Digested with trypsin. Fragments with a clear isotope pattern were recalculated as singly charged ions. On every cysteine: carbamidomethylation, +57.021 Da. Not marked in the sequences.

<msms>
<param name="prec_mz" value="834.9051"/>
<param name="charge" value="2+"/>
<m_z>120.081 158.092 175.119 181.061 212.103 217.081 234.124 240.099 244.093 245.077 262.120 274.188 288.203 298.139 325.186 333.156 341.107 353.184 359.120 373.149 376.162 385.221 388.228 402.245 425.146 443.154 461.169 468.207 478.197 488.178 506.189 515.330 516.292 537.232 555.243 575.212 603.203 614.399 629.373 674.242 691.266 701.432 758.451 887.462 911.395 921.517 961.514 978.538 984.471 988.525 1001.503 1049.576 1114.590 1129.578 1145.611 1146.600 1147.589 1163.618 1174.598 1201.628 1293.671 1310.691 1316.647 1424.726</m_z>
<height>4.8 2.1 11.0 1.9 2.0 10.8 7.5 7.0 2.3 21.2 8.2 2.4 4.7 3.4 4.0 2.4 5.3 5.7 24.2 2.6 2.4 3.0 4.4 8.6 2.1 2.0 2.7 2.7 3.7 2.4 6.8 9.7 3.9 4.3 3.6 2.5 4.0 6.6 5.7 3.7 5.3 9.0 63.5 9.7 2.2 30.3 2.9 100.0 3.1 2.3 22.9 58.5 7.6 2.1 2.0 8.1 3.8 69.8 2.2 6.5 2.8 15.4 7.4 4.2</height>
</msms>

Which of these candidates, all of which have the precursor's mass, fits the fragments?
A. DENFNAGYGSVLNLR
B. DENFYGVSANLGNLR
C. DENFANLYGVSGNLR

Option A, DENFNAGYGSVLNLR.

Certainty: very high
Identified fragments: 120.08 -> immonium F, 158.09 -> y1-NH3, 175.12 -> y1, 217.08 -> a2, 234.12 -> NF-CO internal, 244.09 -> EN internal, 245.08 -> b2, 262.12 -> NF internal, 288.20 -> y2, 333.16 -> FNA internal, 341.11 -> b3-H2O, 359.12 -> b3, 376.16 -> NFN internal, 385.22 -> y3-NH3, 402.25 -> y3, 478.20 -> a4, 488.18 -> b4-H2O, 506.19 -> b4, 515.33 -> y4, 603.20 -> b5-NH3, 614.40 -> y5, 674.24 -> b6-NH3, 691.27 -> b6, 701.43 -> y6, 758.45 -> y7, 921.52 -> y8, 961.51 -> y9-NH3, 978.54 -> y9, 1049.58 -> y10, 1145.61 -> y11-H2O, 1146.60 -> y11-NH3, 1163.62 -> y11, 1293.67 -> y12-NH3, 1310.69 -> y12, 1424.73 -> y13